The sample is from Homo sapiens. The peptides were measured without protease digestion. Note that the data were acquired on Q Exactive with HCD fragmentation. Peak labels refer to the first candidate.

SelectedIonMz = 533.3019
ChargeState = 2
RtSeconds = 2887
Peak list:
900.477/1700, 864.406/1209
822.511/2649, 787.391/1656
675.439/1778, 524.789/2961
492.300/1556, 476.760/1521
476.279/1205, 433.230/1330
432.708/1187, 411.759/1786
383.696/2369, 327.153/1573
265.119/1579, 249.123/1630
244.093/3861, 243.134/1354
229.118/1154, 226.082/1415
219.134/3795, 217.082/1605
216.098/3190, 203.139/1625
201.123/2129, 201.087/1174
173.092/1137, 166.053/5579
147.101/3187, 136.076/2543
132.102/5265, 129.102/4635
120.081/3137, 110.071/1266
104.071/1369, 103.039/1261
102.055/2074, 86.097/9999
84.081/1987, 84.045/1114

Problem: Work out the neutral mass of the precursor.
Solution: M = (m/z − 1.00728) × 2 = 1064.589 Da.

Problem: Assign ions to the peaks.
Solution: 132.102 [y1 +L], 219.134 [y2 +S], 675.439 [y6], 822.511 [y7 +F], 411.759 [y7 2+], 476.279 [y8 2+ +E], 244.093 [b2 +NE], 201.123 [y2-H2O], 226.082 [b2-H2O], 216.098 [a2], 524.789 [precursor-NH3 2+], 249.123 [internal-FT], 84.045 [immonium E-H2O], 84.081 [immonium K-NH3], 86.097 [immonium L/I], 102.055 [immonium E], 120.081 [immonium F]

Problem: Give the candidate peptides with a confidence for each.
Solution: NEFTKKVSL
ID confidence: 99%

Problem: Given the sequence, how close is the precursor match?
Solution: The computed m/z is 533.3006; the error is therefore +2.5 ppm.

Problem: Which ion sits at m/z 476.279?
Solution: You are looking at y8 2+ at m/z 476.279, which corresponds to the last 8 residues (EFTKKVSL), charge 2+.